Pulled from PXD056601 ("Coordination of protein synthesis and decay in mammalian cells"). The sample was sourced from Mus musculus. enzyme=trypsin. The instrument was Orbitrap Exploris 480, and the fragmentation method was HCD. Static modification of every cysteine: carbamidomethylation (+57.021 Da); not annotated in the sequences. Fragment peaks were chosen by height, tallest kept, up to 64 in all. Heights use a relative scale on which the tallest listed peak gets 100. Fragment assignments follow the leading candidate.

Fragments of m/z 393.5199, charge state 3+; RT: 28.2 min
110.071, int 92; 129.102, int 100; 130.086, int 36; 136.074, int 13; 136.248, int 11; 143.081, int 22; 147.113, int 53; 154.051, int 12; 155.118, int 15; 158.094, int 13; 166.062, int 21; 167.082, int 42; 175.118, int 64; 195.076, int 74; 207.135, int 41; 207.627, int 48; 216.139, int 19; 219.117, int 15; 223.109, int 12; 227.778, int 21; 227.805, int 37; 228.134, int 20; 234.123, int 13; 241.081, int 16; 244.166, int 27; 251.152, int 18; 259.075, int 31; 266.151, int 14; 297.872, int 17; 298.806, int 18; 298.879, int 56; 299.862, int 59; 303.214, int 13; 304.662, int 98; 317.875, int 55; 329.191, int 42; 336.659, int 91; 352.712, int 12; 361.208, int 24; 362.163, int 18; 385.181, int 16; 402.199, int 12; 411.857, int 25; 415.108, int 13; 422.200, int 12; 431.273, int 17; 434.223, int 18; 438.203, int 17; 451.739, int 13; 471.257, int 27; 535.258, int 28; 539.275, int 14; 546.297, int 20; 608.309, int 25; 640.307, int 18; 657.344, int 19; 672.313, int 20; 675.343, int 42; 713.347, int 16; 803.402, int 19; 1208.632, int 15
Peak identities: {"y1 +R": 175.118, "y2 +K": 303.214, "y3 +Q": 431.273, "y3++": 216.139, "y4 +D": 546.297, "y5 +E": 675.343, "y6 +Q": 803.402, "y7++ +V": 451.739, "y1-NH3": 158.094, "y3-NH3++": 207.627, "b2-H2O": 259.075}
Sequence: EM[Oxidation]VQEDQKR [high, 99%]
Modifications: oxidation on M2; Formula: C46H79N15O19S; Monoisotopic mass: 1177.5397 Da; Precursor mass error: -1.6 ppm; Matched intensity: 17%; Bonds covered: 7 of 8; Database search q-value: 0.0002; Measured neutral mass: 1177.538 Da; Order taken from the database: E1-M2